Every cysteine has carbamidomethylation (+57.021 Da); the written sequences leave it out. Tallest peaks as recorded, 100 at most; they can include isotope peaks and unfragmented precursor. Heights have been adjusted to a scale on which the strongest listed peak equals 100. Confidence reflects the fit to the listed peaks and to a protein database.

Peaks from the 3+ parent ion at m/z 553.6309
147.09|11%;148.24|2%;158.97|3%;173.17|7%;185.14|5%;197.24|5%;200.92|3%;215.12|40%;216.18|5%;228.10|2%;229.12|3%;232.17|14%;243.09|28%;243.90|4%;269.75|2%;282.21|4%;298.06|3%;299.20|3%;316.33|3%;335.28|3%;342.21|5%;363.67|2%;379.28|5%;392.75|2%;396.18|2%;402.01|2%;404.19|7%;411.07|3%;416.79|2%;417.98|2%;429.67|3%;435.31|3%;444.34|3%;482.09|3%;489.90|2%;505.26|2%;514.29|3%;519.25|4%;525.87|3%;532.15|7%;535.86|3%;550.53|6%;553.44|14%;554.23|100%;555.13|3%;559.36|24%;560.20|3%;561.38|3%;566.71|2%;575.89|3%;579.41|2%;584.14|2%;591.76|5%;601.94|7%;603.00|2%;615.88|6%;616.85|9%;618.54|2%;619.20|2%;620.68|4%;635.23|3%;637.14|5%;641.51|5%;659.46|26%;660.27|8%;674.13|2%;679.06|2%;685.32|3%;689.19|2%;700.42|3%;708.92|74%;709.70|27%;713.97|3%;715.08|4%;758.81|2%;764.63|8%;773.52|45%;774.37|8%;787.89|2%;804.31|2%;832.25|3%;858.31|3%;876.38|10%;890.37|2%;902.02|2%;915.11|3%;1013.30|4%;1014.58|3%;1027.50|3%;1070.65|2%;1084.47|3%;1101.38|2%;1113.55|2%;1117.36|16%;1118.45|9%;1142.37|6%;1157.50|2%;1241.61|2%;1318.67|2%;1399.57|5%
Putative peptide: IEVSIPVRMDDGSLK
ID confidence: 99%
Close rivals: none found
PTMs: none
Formula: C71H123N19O24S
Backbone bonds with an ion: 9 of 14
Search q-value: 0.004
Organism: Filifactor alocis
Measured neutral mass: 1657.871 Da
Order taken from the database: P6-D10, G12-S13
Peak assignments: 708.92 y13++, 773.52 y14++, 215.12 a2+, 243.09 b2+, 659.46 y12++, 559.36 y10++, 1117.36 y10+, 147.09 y1+, 876.38 b8-H2O+, 1118.45 y10+ isotope, 764.63 y14-H2O++, 404.19 y4+, 615.88 y11++, 550.53 y10-H2O++, 342.21 b3+, 1399.57 b13+, 519.25 y5+

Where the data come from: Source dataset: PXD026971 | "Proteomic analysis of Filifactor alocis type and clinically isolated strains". In terms of species, the sample is from Filifactor alocis. The sample: material: cells; medium: fastidious anaerobe agar; time: 3 days; extract: tryptic digest (PreOmics iST). Protease for the digest: trypsin. Mass spectrometer Orbitrap Fusion, fragmentation HCD. Expect fragment mass errors of up to 0.5 m/z.